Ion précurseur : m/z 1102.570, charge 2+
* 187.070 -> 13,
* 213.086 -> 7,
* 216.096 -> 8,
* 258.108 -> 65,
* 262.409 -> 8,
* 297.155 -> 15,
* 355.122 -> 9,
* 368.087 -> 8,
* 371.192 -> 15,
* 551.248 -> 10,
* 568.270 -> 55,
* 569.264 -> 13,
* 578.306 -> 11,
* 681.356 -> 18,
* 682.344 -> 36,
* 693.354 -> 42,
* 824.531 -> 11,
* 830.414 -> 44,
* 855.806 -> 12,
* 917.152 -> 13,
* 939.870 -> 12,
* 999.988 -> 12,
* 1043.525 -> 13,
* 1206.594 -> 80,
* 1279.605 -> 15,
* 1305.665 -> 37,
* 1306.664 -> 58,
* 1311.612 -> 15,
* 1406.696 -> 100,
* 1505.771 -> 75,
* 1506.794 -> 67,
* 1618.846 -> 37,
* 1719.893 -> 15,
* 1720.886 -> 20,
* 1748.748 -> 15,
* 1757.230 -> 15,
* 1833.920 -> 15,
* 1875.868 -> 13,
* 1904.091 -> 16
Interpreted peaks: 693.354 [y6], 830.414 [y7], 1043.525 [y9], 1206.594 [y10], 1305.665 [y11], 1406.696 [y12], 1505.771 [y13], 1618.846 [y14], 1719.893 [y15], 1833.920 [y16], 187.070 [b2], 258.108 [b3], 371.192 [b4], 568.270 [b6-H2O], 569.264 [b6-NH3], 681.356 [b7-H2O], 682.344 [b7-NH3], 216.096 [internal NT], 1306.664 [y11 isotope], 1720.886 [y15 isotope]
Suggested sequence: N[+0.9840]AALNTIVTVYNVHGDQVFK
Reliability: confident
Modified residues: deamidation on N1; Chemical formula: C99H154N26O31; Species: Homo sapiens; Observed mass: 2203.125 Da

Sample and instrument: Sampled organism(s): Homo sapiens. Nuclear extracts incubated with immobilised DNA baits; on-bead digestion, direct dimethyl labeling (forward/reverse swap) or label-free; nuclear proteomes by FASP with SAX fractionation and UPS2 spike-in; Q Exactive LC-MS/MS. Digest: trypsin. Fragmentation: HCD.